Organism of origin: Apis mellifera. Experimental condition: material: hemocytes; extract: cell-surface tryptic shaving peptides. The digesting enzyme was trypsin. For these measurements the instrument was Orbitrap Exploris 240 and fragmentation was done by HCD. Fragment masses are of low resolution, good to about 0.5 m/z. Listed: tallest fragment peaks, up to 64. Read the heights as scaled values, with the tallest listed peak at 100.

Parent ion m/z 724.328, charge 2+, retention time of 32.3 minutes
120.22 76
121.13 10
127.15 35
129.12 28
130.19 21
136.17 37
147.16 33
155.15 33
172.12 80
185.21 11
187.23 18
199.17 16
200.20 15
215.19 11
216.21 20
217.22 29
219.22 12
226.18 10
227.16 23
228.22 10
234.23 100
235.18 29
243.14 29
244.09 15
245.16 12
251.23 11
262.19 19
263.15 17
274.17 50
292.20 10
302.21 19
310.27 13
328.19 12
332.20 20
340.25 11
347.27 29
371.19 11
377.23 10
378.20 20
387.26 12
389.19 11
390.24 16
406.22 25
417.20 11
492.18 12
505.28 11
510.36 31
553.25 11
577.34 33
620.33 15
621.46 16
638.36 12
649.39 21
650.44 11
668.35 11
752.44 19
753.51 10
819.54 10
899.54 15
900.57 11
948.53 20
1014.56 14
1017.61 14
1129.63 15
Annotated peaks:
147.16: y1
234.23: y2
347.27: y3
510.36: y4
638.36: y5
752.44: y6
899.54: y7
1014.56: y8
1129.63: y9
172.12: b2
129.12: y1-H2O
216.21: y2-H2O
155.15: b2-NH3
302.21: b3-NH3
417.20: b4-NH3
406.22: a4
668.35: a6
120.22: imm. F
136.17: imm. Y
753.51: y6 iso1
900.57: y7 iso1
Hits:
- GNFDDFNQYISK [very strong]
Monoisotopic mass: 1446.6416 Da
Matched intensity: 47%
Bond coverage: 10 of 11
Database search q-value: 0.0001
Protein match: Bee antiviral protein-1 (bap-1, A0A222LPT2)
Location: 810-821
Observed mass: 1446.641 Da
Order taken from the database: G1-N2